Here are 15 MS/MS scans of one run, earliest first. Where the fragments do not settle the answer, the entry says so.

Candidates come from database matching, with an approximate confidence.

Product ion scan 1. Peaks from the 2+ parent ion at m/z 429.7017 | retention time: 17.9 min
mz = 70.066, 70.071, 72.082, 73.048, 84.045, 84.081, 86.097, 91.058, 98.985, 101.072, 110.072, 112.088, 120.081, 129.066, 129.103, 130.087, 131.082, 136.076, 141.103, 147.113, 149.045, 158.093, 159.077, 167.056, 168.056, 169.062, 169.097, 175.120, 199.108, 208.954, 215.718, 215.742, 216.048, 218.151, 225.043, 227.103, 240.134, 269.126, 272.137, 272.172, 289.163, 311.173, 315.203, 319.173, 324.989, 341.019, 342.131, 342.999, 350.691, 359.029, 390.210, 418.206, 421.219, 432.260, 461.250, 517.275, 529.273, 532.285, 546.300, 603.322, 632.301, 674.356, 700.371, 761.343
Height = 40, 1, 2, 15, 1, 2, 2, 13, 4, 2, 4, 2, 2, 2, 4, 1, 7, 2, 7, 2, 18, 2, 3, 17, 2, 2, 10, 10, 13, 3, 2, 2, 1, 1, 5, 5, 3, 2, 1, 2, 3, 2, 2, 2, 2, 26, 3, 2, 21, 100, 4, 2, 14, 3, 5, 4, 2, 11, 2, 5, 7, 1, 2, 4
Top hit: PEDVQ(+0.98)NR
Probability: 95%
Elemental formula: C34H55N11O15 | Bonds covered: 6 of 6
Assignments: 70.066 is imm. P, 199.108 is a2, 175.120 is y1, 632.301 is y5, 227.103 is b2, 517.275 is y4, 761.343 is y6, 342.131 is b3, 289.163 is y2, 418.206 is y3, 112.088 is imm. R-NH3, 158.093 is y1-NH3, 72.082 is imm. V, 84.045 is imm. E-H2O, 272.137 is y2-NH3

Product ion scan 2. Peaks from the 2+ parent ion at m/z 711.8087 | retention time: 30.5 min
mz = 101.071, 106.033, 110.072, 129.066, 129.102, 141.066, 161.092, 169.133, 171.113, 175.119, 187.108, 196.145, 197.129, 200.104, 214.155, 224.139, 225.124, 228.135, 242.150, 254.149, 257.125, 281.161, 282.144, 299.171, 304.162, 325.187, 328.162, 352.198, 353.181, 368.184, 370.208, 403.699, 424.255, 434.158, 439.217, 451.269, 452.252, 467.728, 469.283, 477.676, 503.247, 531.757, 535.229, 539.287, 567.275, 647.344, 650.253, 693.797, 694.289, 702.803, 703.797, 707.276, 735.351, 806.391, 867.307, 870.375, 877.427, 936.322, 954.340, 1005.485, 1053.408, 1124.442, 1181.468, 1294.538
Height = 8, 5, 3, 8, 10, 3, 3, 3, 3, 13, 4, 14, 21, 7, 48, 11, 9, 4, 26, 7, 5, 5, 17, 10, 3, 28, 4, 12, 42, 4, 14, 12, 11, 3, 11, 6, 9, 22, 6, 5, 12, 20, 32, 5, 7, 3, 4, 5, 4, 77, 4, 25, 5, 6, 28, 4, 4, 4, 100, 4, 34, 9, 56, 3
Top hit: QLGAVSC(+57.02)GDGC(+71.04)ER
Probability: 75%
Could also be: something unlisted, 25%
Assignments: 954.340 is y8, 702.803 is precursor-H2O^2+, 1181.468 is y11, 214.155 is a2, 353.181 is b4-NH3, 1053.408 is y9, 535.229 is y4, 867.307 is y7, 242.150 is b2, 707.276 is y6, 282.144 is b3-NH3, 370.208 is b4, 175.119 is y1, 352.198 is b4-H2O, 224.139 is b2-H2O, 299.171 is b3, 225.124 is b2-NH3, 1124.442 is y10, 452.252 is b5-NH3, 101.071 is a1, 129.066 is int GA, 451.269 is b5-H2O, 477.676 is y8^2+, 281.161 is b3-H2O, 539.287 is b6-NH3, 870.375 is b9-H2O, 650.253 is y5, 187.108 is int VS, 228.135 is int GAV, 936.322 is y8-H2O, 171.113 is int LG, 304.162 is y2, 434.158 is y7^2+

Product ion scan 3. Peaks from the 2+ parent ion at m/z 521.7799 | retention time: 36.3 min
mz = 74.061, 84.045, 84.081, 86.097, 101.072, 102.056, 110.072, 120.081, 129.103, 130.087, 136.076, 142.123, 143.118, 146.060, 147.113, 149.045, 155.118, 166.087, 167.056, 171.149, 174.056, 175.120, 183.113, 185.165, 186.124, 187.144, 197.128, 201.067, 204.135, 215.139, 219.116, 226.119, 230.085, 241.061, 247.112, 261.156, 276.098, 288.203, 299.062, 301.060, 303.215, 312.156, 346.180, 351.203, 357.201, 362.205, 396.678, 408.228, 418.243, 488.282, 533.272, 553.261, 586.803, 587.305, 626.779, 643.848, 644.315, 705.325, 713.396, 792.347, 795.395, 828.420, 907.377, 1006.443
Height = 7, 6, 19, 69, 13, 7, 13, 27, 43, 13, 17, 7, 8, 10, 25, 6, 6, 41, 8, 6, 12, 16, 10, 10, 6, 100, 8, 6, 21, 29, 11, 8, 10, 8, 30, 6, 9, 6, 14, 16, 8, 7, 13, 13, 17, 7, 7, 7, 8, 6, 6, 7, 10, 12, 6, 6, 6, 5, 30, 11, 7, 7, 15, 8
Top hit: LTDPQAQ(+0.98)IR
Probability: 95%
Elemental formula: C44H75N13O16 | Bonds covered: 5 of 8
Assignments: 187.144 is a2, 86.097 is imm. L/I, 713.396 is y6, 215.139 is b2, 357.201 is y6^2+, 175.120 is y1, 101.072 is imm. Q, 197.128 is b2-H2O, 74.061 is imm. T, 828.420 is y7, 312.156 is b3-H2O, 84.045 is imm. Q-NH3, 288.203 is y2, 488.282 is y4

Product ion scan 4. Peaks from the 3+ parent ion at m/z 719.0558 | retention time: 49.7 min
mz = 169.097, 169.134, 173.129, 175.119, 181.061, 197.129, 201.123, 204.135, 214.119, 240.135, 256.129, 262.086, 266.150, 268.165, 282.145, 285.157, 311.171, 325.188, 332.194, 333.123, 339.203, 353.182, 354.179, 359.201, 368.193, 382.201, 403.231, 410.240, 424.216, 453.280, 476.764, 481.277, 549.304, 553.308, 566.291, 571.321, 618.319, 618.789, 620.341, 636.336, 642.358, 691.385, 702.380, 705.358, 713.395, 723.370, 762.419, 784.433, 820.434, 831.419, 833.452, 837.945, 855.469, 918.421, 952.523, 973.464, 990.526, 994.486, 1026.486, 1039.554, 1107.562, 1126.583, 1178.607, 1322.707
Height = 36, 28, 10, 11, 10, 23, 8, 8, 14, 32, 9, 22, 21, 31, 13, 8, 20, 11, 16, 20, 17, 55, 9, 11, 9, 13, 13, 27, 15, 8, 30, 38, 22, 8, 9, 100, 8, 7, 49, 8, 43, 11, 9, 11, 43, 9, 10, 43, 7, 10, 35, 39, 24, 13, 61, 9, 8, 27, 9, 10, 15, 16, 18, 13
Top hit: AAAPVAP(+15.99)PAAPVSSPAAAAPAAGAGK
Probability: 35%
Could also be: AAAPVAPP(+15.99)AAPVSSPAAAAPAAGAGK, 35%; something unlisted, 30%
Assignments for the first candidate: 571.321 is y7, 952.523 is y12, 353.182 is int AP(+15.99)PA, 784.433 is y10, 642.358 is y8, 713.395 is y9, 837.945 is y20^2+, 481.277 is b6, 169.097 is int AP, 833.452 is b10, 240.135 is int AAP, 268.165 is int APV, 476.764 is y12^2+, 169.134 is int PV-CO, 410.240 is b5, 855.469 is y11, 197.129 is int PV, 549.304 is int PVAP(+15.99)PA, 311.171 is b4, 339.203 is int AAPV, 332.194 is y4, 1126.583 is y14, 214.119 is b3, 403.231 is y5, 1322.707 is y16, 282.145 is int AP(+15.99)P, 691.385 is b8, 762.419 is b9, 1039.554 is y13, 368.193 is int PAAGA, 256.129 is int SPA, 453.280 is a6, 204.135 is y2, 285.157 is int AAAA

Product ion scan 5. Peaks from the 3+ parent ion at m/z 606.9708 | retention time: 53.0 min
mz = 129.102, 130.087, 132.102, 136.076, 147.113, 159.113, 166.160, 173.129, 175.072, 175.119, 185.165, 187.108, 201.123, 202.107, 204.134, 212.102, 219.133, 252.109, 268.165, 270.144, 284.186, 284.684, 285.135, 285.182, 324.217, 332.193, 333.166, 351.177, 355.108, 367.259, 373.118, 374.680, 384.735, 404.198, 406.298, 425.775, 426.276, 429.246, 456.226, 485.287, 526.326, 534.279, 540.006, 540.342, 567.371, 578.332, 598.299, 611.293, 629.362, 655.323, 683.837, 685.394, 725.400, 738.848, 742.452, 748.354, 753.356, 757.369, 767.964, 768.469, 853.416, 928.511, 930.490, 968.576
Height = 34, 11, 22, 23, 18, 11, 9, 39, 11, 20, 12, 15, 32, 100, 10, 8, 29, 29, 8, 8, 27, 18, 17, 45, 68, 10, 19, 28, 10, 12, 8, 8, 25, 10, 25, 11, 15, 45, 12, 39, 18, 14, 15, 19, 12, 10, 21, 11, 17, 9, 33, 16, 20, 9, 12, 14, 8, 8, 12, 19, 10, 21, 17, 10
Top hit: HNVPYHPLHDVGFSSL
Probability: 99%
Elemental formula: C84H119N23O23 | Bonds covered: 9 of 15
Assignments: 683.837 is b12^2+, 201.123 is y2-H2O, 219.133 is y2, 252.109 is b2, 351.177 is b3, 136.076 is imm. Y, 132.102 is y1, 333.166 is b3-H2O, 748.354 is b6, 611.293 is b5, 655.323 is b11^2+, 374.680 is b6^2+, 757.369 is b13^2+

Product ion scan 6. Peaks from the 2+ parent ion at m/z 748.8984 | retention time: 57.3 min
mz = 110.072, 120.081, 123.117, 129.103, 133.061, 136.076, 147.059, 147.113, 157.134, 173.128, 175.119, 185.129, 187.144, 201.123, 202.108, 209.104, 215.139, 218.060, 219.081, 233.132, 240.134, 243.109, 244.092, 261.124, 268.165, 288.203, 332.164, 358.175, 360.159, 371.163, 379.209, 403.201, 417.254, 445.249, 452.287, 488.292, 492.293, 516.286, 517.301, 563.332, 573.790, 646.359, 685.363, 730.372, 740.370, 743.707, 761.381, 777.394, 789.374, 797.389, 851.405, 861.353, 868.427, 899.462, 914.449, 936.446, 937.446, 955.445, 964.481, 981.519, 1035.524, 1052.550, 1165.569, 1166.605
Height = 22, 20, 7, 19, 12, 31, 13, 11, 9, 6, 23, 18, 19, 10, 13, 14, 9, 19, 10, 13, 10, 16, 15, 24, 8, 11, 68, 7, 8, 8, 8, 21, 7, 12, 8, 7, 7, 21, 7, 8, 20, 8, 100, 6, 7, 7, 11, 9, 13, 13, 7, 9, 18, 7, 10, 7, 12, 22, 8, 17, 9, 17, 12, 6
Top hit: IAM(+15.99)LAIAGHLTQQN
Probability: 99%
Elemental formula: C64H109N19O20S | Bonds covered: 8 of 13
Assignments: 332.164 is b3, 110.072 is imm. H, 403.201 is int AM(+15.99)LA, 516.286 is b5, 868.427 is y8, 185.129 is b2, 1052.550 is y10, 981.519 is y9, 243.109 is y2-H2O, 244.092 is y2-NH3, 797.389 is y7, 445.249 is b4, 133.061 is y1, 1035.524 is y10-NH3, 157.134 is a2, 452.287 is b5-CH4SO, 964.481 is y9-NH3, 379.209 is int IAGH, 268.165 is b3-CH4SO, 740.370 is y6, 851.405 is y8-NH3, 358.175 is int TQQ, 488.292 is a5, 417.254 is a4

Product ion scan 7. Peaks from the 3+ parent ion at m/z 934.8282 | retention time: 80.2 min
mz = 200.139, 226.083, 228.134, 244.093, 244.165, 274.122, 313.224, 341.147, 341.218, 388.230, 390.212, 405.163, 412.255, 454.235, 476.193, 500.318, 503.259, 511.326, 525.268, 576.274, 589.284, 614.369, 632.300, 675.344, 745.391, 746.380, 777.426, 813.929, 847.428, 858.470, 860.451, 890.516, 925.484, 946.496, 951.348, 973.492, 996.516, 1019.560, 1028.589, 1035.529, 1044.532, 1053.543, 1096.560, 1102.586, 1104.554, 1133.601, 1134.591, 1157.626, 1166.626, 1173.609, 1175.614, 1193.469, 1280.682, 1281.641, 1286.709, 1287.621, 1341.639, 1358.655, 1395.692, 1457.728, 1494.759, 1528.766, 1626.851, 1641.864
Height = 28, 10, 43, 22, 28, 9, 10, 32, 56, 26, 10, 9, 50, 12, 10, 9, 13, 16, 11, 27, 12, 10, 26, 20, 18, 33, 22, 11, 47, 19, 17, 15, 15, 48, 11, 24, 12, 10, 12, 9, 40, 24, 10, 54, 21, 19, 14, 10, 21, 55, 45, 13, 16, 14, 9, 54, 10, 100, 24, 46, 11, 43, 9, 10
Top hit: YQTKPELPFAPGGEIAGVVTAVGEGSAR picked at isotope +1
Probability: 90%
Elemental formula: C125H197N33O40 | Bonds covered: 10 of 27
Assignments: 341.218 is int IAGV, 1102.586 is y12, 946.496 is y10, 847.428 is y9, 1175.614 is b10, 228.134 is int AGV, 746.380 is y8, 341.147 is int PGGE, 576.274 is y6, 244.093 is int GGE, 675.344 is y7, 1133.601 is b23-NH3^2+, 860.451 is b7, 503.259 is b4-H2O, 813.929 is y18^2+, 525.268 is int PGGEIA, 390.212 is y4, 226.083 is int GGE-H2O, 274.122 is b2-H2O, 1626.851 is y18, 1286.709 is y14

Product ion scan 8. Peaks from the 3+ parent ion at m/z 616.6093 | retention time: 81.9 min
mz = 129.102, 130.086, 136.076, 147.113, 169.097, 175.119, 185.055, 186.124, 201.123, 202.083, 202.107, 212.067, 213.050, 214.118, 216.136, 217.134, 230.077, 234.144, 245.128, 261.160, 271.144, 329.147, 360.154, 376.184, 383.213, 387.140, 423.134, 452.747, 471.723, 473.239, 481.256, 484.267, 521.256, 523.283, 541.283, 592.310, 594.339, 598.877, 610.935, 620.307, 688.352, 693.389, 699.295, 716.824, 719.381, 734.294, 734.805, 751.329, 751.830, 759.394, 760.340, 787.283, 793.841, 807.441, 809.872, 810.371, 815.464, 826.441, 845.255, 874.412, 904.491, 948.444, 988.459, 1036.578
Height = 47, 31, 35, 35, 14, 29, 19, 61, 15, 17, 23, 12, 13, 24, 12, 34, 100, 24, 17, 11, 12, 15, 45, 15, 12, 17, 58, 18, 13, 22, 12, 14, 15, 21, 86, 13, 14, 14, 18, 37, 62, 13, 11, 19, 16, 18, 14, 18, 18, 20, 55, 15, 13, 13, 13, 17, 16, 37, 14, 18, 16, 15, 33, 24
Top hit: DNVSFEDVPNGLAAFSK and a calcium ion in place of two protons (+37.947 Da), position not fixed by the fragments
Probability: 90%
Assignments: 230.077 is b2, 760.340 is y14^2+, 129.102 is y1-H2O, 147.113 is y1, 130.086 is y1-NH3, 234.144 is y2, 523.283 is y5, 716.824 is y13^2+, 452.747 is y9^2+, 751.830 is y14-NH3^2+, 610.935 is precursor-NH3^3+, 751.329 is y14-H2O^2+, 202.083 is a2, 810.371 is y15^2+ isotope, 904.491 is y9, 329.147 is b3, 845.255 is b7, 693.389 is y7, 213.050 is b2-NH3, 807.441 is y8, 809.872 is y15^2+, 212.067 is b2-H2O, 216.136 is y2-H2O

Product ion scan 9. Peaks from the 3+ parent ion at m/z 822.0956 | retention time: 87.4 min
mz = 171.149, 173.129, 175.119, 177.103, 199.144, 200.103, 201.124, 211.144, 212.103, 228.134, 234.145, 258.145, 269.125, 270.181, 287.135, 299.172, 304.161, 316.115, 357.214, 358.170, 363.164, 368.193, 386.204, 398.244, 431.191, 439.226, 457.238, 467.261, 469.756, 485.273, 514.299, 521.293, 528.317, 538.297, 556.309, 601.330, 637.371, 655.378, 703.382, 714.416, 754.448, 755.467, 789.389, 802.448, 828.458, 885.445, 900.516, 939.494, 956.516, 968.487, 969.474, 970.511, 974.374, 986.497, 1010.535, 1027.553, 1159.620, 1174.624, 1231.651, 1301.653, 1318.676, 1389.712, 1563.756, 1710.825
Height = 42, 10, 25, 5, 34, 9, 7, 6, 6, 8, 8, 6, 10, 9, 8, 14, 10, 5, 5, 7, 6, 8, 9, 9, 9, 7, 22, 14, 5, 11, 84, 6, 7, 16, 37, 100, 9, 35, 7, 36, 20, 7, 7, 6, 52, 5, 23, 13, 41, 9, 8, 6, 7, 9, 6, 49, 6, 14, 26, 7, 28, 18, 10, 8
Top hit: unidentified

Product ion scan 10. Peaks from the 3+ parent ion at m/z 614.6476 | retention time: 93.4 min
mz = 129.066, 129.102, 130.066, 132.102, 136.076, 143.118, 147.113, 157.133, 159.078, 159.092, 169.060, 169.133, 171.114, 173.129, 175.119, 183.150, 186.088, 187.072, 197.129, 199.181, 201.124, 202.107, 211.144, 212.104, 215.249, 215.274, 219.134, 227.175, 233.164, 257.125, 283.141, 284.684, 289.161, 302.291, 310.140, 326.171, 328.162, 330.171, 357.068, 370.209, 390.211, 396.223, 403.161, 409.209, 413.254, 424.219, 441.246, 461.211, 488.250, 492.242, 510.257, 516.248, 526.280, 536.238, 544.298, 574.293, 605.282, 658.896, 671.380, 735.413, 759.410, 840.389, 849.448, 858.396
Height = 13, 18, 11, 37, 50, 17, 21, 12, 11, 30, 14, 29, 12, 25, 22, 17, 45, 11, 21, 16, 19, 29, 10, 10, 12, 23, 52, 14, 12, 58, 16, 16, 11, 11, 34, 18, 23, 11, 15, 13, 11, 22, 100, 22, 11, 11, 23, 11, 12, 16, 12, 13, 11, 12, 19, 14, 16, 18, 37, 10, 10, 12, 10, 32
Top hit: GQALAPPDVTFSNPVESL
Probability: 90%
Elemental formula: C82H128N20O28 | Bonds covered: 8 of 17
Assignments: 257.125 is b3, 219.134 is y2, 186.088 is b2, 132.102 is y1, 310.140 is int PPD, 441.246 is b5, 409.209 is int PPDV, 201.124 is y2-H2O, 544.298 is y5, 326.171 is int PVE, 169.060 is b2-NH3, 370.209 is b4, 510.257 is int PPDVT, 424.219 is b5-NH3, 413.254 is a5, 849.448 is b9

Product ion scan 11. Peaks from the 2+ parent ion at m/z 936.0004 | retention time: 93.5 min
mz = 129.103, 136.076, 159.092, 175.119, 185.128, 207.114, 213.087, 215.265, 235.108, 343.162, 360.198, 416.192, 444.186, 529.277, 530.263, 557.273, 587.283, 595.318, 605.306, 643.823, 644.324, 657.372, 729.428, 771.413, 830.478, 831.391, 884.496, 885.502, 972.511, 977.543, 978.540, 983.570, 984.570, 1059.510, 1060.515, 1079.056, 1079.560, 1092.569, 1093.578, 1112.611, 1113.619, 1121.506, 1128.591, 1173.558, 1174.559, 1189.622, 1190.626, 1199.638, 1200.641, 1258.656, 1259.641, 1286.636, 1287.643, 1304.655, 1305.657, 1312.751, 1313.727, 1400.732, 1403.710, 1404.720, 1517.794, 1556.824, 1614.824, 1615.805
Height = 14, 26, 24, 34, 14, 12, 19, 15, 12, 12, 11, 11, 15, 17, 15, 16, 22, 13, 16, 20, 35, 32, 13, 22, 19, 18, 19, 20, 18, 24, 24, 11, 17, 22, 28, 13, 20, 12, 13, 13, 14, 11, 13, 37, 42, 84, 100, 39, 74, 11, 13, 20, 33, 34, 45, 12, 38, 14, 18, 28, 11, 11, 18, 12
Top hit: IAEGWISEVLNPLSGQR picked at isotope +2
Probability: 99%
Elemental formula: C83H133N23O26 | Bonds covered: 10 of 16
Assignments: 1200.641 is y11 isotope, 1199.638 is y11, 175.119 is y1, 657.372 is y6, 159.092 is imm. W, 771.413 is y7, 885.502 is y8 isotope, 884.496 is y8, 529.277 is a5, 984.570 is y9 isotope, 557.273 is b5, 1113.619 is y10 isotope, 185.128 is b2, 1112.611 is y10, 983.570 is y9, 360.198 is y3

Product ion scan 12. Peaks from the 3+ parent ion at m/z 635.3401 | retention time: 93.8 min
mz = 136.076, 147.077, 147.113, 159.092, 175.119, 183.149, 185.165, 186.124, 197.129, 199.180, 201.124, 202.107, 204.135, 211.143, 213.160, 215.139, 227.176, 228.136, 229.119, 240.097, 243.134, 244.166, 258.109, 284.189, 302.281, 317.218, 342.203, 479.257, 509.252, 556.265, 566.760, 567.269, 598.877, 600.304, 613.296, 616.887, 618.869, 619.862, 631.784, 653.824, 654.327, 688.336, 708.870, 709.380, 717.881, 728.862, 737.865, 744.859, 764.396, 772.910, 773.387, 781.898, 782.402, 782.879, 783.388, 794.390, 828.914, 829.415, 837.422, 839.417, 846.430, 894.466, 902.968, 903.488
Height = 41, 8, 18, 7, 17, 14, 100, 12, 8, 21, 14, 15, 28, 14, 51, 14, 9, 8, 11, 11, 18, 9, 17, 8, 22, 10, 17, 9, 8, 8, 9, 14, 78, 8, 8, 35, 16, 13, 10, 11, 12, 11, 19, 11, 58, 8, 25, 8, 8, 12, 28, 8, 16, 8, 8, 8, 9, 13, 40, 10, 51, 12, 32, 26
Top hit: VLEQPLIADDITQLIGK with a calcium ion in place of two protons (+37.947 Da); the site is not settled
Probability: 90%
Assignments: 185.165 is a2, 717.881 is y13^2+, 213.160 is b2, 846.430 is y15^2+, 837.422 is y15-H2O^2+, 902.968 is y16^2+, 204.135 is y2, 773.387 is y14-NH3^2+, 199.180 is int LI-CO, 708.870 is y13-H2O^2+, 243.134 is int LE, 147.113 is y1, 258.109 is int EQ, 342.203 is b3, 183.149 is int PL-CO, 215.139 is int IT, 201.124 is int DI-CO, 211.143 is int PL, 894.466 is y16-NH3^2+, 186.124 is y2-H2O, 772.910 is y14-H2O^2+, 229.119 is int DI, 240.097 is int EQ-H2O, 317.218 is y3, 227.176 is int LI, 197.129 is int IT-H2O, 556.265 is y10^2+, 781.898 is y14^2+

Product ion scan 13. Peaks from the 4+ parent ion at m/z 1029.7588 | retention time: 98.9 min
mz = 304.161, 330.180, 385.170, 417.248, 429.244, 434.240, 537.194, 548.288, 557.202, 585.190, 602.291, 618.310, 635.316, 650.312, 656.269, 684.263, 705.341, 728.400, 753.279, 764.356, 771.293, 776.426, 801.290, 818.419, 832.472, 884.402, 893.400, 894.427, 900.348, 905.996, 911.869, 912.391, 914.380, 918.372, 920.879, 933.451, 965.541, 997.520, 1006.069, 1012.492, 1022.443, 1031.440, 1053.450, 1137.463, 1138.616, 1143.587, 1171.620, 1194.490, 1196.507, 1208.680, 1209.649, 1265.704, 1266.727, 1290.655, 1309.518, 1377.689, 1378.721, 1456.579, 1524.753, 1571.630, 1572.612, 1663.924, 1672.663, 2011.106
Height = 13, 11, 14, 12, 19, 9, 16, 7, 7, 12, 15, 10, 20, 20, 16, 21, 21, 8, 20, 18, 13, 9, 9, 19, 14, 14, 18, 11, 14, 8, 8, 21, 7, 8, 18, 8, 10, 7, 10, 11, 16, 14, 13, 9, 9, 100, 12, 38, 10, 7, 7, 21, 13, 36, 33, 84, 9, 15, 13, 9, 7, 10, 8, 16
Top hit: VTFPSTLGPEAVESLQK(+14.02)VLPPAPATDFDGDEEESMLER
Probability: 20%
Could also be: VTFPSTLGPEAVE(+14.02)SLQKVLPPAPATDFDGDEEESMLER, 10%; VTFPSTLGPE(+14.02)AVESLQKVLPPAPATDFDGDEEESMLER, 5%; something unlisted, 65%
Assignments for the first candidate: 1194.490 is y10, 1309.518 is y11, 635.316 is y5, 764.356 is y6, 920.879 is y16^2+, 893.400 is y7, 1022.443 is y8, 2011.106 is b19, 1456.579 is y12, 385.170 is int PATD, 1053.450 is y19^2+, 304.161 is y2, 417.248 is y3, 330.180 is b3-H2O, 1137.463 is y9, 434.240 is int PPAPA, 728.400 is b7-H2O, 1672.663 is y14, 911.869 is y16-H2O^2+, 548.288 is y4

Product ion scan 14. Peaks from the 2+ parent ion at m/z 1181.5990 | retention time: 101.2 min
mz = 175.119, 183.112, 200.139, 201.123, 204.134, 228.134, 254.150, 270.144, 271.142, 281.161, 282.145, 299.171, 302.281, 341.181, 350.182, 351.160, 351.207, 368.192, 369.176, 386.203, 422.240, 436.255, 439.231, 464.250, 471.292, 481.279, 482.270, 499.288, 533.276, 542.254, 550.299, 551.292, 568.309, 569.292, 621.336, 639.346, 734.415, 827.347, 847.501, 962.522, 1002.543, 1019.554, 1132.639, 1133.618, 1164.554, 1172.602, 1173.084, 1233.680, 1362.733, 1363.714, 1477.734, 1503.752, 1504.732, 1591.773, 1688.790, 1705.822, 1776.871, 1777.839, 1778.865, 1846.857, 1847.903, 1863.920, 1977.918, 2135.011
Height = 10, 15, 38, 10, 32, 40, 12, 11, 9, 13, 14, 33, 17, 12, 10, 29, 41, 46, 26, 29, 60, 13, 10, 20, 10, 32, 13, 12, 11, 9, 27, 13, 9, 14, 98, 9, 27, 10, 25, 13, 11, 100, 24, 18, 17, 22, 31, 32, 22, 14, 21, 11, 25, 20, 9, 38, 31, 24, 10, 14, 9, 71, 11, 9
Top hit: LGQSLYR(+14.02)EGPGLDQYRPDQR
Probability: 20%
Could also be: LGQSLYRE(+14.02)GPGLDQYRPDQR, 10%; something unlisted, 70%
Assignments for the first candidate: 1863.920 is y15, 368.192 is b4-H2O, 299.171 is b3, 481.279 is b5-H2O, 1173.084 is precursor-NH3^2+, 386.203 is b4, 369.176 is b4-NH3, 1172.602 is b11, 282.145 is b3-NH3, 281.161 is b3-H2O, 499.288 is b5, 471.292 is a5, 175.119 is y1

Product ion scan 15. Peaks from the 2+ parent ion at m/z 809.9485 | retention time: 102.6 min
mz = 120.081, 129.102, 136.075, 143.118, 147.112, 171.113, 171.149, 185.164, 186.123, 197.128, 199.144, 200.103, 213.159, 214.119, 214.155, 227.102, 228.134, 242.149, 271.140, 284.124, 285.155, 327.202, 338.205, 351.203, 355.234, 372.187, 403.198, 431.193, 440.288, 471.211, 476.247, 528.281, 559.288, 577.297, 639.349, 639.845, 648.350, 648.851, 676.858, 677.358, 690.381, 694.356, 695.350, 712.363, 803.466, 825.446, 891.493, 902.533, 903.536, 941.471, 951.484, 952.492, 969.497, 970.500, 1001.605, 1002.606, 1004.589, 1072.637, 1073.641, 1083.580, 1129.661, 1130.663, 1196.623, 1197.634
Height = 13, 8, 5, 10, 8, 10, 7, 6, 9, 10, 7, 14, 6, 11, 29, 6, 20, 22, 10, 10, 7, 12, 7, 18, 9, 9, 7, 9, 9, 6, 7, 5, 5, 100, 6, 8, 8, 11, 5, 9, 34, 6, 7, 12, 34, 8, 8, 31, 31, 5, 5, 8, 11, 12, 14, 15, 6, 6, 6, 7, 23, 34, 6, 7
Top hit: AQATELISWLLSSAK picked at isotope +1
Probability: 75%
Could also be: something unlisted, 25%
Assignments: 200.103 is b2, 271.140 is b3, 372.187 is b4, 891.493 is y8, 147.112 is y1, 129.102 is y1-H2O

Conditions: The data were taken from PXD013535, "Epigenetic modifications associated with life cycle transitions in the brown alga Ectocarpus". The analysed material came from Ectocarpus siliculosus. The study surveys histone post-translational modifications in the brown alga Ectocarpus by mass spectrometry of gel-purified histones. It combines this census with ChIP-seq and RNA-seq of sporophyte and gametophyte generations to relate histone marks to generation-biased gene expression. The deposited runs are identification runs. Conditions of this sample: strain: Ec32; material: histones from isolated nuclei; extract: acid-extracted histones, SDS-PAGE gel band, protease digest. Proteins were subjected to digestion with trypsin. These are HCD spectra acquired on Q Exactive HF-X.